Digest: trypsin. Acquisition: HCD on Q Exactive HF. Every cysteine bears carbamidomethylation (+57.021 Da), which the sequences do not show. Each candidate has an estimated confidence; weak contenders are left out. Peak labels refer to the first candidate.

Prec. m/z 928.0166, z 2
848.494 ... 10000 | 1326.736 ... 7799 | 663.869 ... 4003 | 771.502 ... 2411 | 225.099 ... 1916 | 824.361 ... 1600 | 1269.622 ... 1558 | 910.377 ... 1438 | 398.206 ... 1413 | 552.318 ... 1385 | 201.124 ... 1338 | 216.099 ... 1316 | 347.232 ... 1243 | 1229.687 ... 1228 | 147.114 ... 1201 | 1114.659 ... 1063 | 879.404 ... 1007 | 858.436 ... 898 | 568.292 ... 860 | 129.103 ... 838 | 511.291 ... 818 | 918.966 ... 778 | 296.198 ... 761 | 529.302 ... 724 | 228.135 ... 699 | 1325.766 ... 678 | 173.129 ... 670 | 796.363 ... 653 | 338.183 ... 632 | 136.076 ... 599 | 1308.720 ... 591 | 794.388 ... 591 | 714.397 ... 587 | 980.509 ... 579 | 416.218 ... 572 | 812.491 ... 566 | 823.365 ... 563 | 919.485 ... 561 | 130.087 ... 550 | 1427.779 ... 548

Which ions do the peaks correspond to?
129.103 → y1-H2O
130.087 → y1-NH3
147.114 → y1
173.129 → a2
201.124 → b2
216.099 → int NT
228.135 → int IN
296.198 → b3-H2O
347.232 → y3
416.218 → int SINT
511.291 → b5-H2O
529.302 → b5
663.869 → y12^2
714.397 → y13^2
771.502 → y7
1114.659 → y10
1229.687 → y11
1308.720 → y12-H2O
1326.736 → y12
1427.779 → y13

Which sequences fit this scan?
1) LSINTPN(+0.98)SQQPLTITVK - 0.95

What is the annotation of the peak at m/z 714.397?
The identity of the m/z 714.397 peak is y13^2: the last 13 residues (TPNSQQPLTITVK), charge 2+.